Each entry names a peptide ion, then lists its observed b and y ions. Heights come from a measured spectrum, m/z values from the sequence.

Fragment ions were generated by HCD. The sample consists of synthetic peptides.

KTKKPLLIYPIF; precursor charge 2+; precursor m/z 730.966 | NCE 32
166.086[8] "y1"
230.150[10] "b2"
279.170[17] "y2"
358.245[9] "b3"
376.223[100] "y3"
405.284[6] "b7(2+)"
461.826[8] "b8(2+)"
486.340[20] "b4"
539.286[30] "y4"
543.358[31] "b9(2+)"
591.884[61] "b10(2+)"
648.426[21] "b11(2+)"
696.477[6] "b6"
809.561[15] "b7"
922.645[39] "b8"
975.591[2] "y8"
1085.708[96] "b9"
1103.686[2] "y9"
1231.781[1] "y10"
1295.845[2] "b11"
1332.829[1] "y11"

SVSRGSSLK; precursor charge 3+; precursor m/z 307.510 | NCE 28
147.113[45] "y1"
187.108[9] "b2"
260.197[5] "y2"
324.195[2] "y6(2+)"
347.229[2] "y3"
367.711[100] "y7(2+)"
417.246[20] "y8(2+)"
491.282[5] "y5"
574.294[14] "b6"
661.326[2] "b7"
734.416[2] "y7"

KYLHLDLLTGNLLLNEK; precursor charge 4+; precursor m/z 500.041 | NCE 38
147.113[20] "y1"
276.155[25] "y2"
385.713[25] "b6(2+)"
390.198[51] "y3"
405.250[3] "b3"
442.255[29] "b7(2+)"
498.797[7] "b8(2+)"
503.282[100] "y4"
542.309[10] "b4"
549.321[11] "b9(2+)"
569.333[7] "y15(3+)"
577.832[8] "b10(2+)"
616.366[46] "y5"
634.854[4] "b11(2+)"
655.393[6] "b5"
691.396[2] "b12(2+)"
729.451[7] "y6"
770.420[21] "b6"
883.504[34] "b7"
996.588[21] "b8"
1097.635[2] "b9"
1154.657[8] "b10"
1268.700[7] "b11"